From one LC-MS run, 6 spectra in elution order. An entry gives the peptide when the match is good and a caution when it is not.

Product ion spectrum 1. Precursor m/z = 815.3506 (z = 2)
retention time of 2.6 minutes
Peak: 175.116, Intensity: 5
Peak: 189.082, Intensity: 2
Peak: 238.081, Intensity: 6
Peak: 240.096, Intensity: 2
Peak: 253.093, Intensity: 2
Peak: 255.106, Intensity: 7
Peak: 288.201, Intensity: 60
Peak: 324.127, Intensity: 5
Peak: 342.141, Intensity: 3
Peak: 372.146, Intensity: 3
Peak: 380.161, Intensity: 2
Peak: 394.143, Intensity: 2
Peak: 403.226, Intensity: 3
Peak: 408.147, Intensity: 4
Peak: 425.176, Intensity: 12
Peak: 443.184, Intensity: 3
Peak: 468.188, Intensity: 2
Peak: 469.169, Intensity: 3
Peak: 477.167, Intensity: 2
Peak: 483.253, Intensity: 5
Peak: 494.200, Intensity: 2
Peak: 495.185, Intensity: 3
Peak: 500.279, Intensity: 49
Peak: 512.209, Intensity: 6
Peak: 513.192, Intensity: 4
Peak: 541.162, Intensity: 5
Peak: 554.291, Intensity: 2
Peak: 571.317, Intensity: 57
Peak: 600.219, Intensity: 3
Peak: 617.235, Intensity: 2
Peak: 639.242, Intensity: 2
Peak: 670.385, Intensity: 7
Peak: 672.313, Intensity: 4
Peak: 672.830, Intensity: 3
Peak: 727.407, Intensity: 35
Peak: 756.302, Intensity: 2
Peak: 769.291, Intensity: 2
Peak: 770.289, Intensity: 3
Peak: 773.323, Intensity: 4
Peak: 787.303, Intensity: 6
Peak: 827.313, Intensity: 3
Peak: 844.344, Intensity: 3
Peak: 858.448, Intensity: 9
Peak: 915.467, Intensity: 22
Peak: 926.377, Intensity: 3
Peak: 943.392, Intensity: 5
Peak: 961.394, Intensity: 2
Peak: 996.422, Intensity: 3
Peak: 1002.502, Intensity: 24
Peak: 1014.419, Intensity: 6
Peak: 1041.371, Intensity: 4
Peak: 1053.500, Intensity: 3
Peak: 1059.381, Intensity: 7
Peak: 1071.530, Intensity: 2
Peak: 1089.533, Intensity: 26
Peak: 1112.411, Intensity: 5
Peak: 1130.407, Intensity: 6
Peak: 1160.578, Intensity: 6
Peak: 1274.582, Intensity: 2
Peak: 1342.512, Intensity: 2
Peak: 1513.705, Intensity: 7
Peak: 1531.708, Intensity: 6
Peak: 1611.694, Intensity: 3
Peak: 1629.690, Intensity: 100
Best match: TSS(ph)NASSGMGVAPDIR (85%) / TS(ph)SNASSGMGVAPDIR (10%)
Same sequence; the site is what is uncertain.
Intensity explained: 77%; Precursor neutral mass: 1628.687 Da; Order not fixed by the main ion series: T1-N4
Annotated peaks, assuming the first:
m/z 175.116: y1
m/z 288.201: y2
m/z 403.226: y3
m/z 500.279: y4
m/z 571.317: y5
m/z 670.385: y6
m/z 727.407: y7
m/z 858.448: y8
m/z 915.467: y9
m/z 1002.502: y10
m/z 1089.533: y11
m/z 1160.578: y12
m/z 541.162: b5
m/z 1059.381: b11
m/z 1130.407: b12
m/z 1342.512: b14
m/z 483.253: y4-NH3
m/z 554.291: y5-NH3
m/z 1071.530: y11-H2O
m/z 672.313: y14-H3PO4^2
m/z 756.302: y15-NH3^2
m/z 372.146: b4-H3PO4
m/z 443.184: b5-H3PO4
m/z 961.394: b11-H3PO4
m/z 1041.371: b11-H2O
m/z 1112.411: b12-H2O
m/z 1629.690: precursor

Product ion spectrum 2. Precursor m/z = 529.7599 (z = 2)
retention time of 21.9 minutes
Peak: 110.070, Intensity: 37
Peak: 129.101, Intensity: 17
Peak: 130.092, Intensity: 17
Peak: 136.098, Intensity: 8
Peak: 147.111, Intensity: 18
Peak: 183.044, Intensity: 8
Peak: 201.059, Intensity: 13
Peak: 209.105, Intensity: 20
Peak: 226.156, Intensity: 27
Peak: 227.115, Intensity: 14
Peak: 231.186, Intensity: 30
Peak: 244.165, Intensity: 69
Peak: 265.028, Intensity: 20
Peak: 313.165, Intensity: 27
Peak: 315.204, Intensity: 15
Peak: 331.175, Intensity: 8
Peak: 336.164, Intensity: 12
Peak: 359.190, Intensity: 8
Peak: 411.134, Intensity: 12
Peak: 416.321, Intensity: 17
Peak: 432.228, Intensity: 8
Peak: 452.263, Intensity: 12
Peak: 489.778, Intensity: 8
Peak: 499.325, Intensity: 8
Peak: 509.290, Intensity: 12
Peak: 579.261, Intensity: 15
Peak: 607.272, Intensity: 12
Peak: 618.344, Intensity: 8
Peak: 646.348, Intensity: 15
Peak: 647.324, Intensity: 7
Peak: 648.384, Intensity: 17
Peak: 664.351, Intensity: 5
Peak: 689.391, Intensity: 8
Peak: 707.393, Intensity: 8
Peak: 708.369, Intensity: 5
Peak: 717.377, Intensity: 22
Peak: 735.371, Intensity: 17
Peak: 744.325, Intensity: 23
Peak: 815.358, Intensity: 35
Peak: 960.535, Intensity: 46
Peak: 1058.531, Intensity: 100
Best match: SRS(ph)PVHAPK (98%)
Intensity explained: 50%; Precursor neutral mass: 1057.505 Da; Order not fixed by the main ion series: S1-S3, P4-V5
Annotated peaks:
m/z 147.111: y1
m/z 244.165: y2
m/z 315.204: y3
m/z 452.263: y4
m/z 648.384: y6
m/z 411.134: b3
m/z 607.272: b5
m/z 744.325: b6
m/z 815.358: b7
m/z 226.156: y2-H2O
m/z 227.115: b2-NH3
m/z 313.165: b3-H3PO4
m/z 509.290: b5-H3PO4
m/z 646.348: b6-H3PO4
m/z 717.377: b7-H3PO4
m/z 359.190: b7-H3PO4^2
m/z 209.105: internal HA
m/z 110.070: imm H

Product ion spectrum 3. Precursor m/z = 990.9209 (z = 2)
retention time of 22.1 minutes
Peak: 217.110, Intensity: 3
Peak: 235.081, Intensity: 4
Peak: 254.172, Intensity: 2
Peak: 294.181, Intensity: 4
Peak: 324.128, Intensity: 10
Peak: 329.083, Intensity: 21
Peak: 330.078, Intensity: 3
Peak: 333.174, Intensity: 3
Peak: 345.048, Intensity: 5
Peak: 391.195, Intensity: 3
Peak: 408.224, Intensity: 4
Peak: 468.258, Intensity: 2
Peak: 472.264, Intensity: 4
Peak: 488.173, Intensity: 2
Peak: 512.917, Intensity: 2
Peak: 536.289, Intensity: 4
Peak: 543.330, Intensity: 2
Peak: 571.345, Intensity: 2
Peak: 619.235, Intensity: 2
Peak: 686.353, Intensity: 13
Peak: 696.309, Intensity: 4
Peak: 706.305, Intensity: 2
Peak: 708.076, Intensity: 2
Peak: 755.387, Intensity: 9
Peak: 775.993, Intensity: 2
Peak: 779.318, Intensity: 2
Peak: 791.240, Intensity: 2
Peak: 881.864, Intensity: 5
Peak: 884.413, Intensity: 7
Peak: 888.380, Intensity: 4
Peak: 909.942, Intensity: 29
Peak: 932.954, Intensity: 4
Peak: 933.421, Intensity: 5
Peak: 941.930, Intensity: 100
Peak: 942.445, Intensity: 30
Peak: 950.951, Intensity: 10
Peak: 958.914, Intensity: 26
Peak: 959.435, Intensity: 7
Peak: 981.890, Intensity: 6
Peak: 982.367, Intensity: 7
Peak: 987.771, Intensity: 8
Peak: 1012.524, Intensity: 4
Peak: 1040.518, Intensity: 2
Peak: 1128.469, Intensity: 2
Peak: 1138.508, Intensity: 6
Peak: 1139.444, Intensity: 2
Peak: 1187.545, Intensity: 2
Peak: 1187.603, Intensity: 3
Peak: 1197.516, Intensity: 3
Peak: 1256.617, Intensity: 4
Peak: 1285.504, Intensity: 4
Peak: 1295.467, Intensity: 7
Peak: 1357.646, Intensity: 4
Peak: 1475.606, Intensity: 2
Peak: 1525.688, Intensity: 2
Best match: AFPRVDS(ph)EGVM(ox)C(cam)GANFK (99%)
Intensity explained: 52%; Precursor neutral mass: 1979.827 Da; Order not fixed by the main ion series: A1-F2, P3-R4, E8-V10, G13-A14, F16-K17
Annotated peaks:
m/z 294.181: y2
m/z 408.224: y3
m/z 536.289: y5
m/z 696.309: y6
m/z 1128.469: y10
m/z 1295.467: y11
m/z 881.864: y15^2
m/z 472.264: b4
m/z 571.345: b5
m/z 686.353: b6
m/z 1138.508: b10
m/z 1285.504: b11
m/z 391.195: y3-NH3
m/z 1197.516: y11-H3PO4
m/z 706.305: y13-H3PO4^2
m/z 755.387: b7-H3PO4
m/z 884.413: b8-H3PO4
m/z 1040.518: b10-H3PO4
m/z 1187.545: b11-H3PO4
m/z 1475.606: b14-H3PO4
m/z 941.930: precursor-H3PO4^2
m/z 958.914: precursor-CH4SO^2

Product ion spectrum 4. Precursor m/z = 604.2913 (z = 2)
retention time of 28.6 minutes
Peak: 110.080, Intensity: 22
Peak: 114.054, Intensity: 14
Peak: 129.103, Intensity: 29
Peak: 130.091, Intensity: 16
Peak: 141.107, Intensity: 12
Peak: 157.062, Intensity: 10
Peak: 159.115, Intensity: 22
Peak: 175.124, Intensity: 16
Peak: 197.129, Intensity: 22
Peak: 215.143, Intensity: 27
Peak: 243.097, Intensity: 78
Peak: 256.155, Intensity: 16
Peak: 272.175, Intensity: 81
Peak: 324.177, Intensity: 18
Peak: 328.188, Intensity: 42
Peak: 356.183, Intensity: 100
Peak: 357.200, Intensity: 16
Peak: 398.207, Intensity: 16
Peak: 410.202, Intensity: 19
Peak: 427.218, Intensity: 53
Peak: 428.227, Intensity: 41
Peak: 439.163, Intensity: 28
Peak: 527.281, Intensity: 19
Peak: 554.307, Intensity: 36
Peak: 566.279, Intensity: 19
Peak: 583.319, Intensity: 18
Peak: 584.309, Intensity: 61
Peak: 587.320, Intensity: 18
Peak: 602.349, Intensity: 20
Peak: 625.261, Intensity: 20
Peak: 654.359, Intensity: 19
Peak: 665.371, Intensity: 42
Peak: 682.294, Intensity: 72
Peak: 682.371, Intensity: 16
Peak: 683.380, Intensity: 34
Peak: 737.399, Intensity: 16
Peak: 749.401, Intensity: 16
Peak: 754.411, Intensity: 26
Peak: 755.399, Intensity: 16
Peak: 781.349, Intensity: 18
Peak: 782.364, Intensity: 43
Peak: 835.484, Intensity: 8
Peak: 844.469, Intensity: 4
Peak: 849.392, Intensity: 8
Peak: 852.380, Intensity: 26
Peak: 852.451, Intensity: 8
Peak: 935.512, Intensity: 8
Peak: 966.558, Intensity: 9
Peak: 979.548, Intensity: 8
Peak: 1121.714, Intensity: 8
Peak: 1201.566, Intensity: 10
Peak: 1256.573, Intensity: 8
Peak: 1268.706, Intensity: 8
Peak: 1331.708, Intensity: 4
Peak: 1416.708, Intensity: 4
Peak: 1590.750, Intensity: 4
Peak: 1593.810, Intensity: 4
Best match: (ac)-AEIAVGVSS(ph)PR (95%)
Intensity explained: 52%; Precursor neutral mass: 1206.568 Da; Order not fixed by the main ion series: P10-R11
Annotated peaks:
m/z 272.175: y2
m/z 439.163: y3
m/z 625.261: y5
m/z 682.294: y6
m/z 781.349: y7
m/z 114.054: b1
m/z 243.097: b2
m/z 356.183: b3
m/z 427.218: b4
m/z 583.319: b6
m/z 682.371: b7
m/z 428.227: y4-H3PO4
m/z 584.309: y6-H3PO4
m/z 683.380: y7-H3PO4
m/z 754.411: y8-H3PO4
m/z 328.188: a3

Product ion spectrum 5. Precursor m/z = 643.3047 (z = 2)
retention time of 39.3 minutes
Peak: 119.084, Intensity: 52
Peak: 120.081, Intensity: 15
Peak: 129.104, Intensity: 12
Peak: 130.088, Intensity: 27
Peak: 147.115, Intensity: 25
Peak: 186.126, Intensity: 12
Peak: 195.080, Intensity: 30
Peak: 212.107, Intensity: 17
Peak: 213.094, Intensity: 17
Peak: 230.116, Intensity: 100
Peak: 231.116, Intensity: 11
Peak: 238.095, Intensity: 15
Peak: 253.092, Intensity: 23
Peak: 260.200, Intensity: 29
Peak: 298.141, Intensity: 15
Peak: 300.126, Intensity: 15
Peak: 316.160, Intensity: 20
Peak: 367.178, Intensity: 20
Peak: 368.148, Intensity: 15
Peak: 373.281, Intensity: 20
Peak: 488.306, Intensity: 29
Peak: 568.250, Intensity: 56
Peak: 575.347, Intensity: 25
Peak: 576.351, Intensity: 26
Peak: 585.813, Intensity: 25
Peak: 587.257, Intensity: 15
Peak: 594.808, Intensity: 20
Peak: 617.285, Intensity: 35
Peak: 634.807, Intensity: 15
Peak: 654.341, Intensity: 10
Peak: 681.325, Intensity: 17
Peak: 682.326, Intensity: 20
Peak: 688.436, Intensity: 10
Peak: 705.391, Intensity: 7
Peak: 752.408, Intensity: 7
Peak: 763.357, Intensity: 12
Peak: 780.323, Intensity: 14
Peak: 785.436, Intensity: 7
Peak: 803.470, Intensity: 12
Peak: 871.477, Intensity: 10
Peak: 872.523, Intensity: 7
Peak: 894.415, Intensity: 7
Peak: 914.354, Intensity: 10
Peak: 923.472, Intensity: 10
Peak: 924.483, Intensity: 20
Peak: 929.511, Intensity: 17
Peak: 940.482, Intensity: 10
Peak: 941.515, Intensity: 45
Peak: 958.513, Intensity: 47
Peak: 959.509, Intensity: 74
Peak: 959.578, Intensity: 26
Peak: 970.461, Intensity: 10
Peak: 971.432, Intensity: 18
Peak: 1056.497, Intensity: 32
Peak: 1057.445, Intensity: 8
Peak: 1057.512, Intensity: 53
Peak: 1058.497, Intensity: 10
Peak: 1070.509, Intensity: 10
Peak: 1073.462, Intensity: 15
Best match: TQS(ph)SNLSDILK (60%) / TQSS(ph)NLSDILK (35%)
Same sequence; the site is what is uncertain.
Precursor neutral mass: 1284.595 Da
Annotated peaks, assuming the first:
m/z 147.115: y1
m/z 260.200: y2
m/z 373.281: y3
m/z 488.306: y4
m/z 575.347: y5
m/z 688.436: y6
m/z 1056.497: y9
m/z 230.116: b2
m/z 129.104: y1-H2O
m/z 130.088: y1-NH3
m/z 785.436: y7-NH3
m/z 958.513: y9-H3PO4
m/z 212.107: b2-H2O
m/z 213.094: b2-NH3
m/z 634.807: precursor-NH3^2

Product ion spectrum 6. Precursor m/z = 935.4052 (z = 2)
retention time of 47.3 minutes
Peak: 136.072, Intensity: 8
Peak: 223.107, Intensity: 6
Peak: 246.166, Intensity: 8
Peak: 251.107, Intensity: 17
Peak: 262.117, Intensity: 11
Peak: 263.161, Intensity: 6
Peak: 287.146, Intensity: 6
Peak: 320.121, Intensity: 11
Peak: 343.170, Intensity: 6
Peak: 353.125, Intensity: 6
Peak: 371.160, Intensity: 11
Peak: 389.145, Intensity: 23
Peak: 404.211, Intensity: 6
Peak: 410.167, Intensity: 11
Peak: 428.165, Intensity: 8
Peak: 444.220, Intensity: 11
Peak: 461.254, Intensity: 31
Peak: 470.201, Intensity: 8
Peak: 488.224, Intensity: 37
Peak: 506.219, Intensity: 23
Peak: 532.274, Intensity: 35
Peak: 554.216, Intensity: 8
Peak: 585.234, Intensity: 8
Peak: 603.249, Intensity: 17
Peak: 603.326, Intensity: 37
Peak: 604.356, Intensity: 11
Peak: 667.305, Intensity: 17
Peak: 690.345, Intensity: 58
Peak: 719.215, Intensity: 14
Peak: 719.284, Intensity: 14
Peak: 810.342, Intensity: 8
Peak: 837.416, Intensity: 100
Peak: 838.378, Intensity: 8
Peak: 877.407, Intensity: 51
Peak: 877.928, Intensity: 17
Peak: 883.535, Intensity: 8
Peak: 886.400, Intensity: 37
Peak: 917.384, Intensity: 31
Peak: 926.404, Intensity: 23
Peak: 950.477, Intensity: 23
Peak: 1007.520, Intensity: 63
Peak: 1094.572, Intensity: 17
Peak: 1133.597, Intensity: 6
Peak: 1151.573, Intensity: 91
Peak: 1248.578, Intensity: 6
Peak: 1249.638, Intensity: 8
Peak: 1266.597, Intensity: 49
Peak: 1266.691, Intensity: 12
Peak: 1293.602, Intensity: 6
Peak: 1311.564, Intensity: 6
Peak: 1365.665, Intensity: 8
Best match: YSS(ph)SVDGSGLFSAAGSAAR (55%) / YSSS(ph)VDGSGLFSAAGSAAR (35%) / YS(ph)SSVDGSGLFSAAGSAAR (10%)
Same sequence; the site is what is uncertain.
Precursor neutral mass: 1868.796 Da
Annotated peaks, assuming the first:
m/z 461.254: y5
m/z 532.274: y6
m/z 603.326: y7
m/z 690.345: y8
m/z 837.416: y9
m/z 1007.520: y11
m/z 1094.572: y12
m/z 1151.573: y13
m/z 1266.597: y14
m/z 1365.665: y15
m/z 810.342: y17^2
m/z 251.107: b2
m/z 719.215: b6
m/z 444.220: y5-NH3
m/z 1248.578: y14-H2O
m/z 320.121: b3-H3PO4
m/z 506.219: b5-H3PO4
m/z 1311.564: b14-H3PO4
m/z 223.107: a2
m/z 886.400: precursor-H3PO4^2
m/z 926.404: precursor-H2O^2
m/z 136.072: imm Y

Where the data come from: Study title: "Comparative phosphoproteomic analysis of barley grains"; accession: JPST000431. The study asks how abscisic acid signalling through protein phosphorylation changes during after-ripening, when barley seed dormancy is lost. Phosphoproteomes of embryos from barley grains were compared. Recorded for this sample: organism: Hordeum vulgare; material: seed embryo; extract: phosphopeptide enrichment (HAMMOC). Protease for the digest: trypsin. For these measurements the instrument was TripleTOF 5600.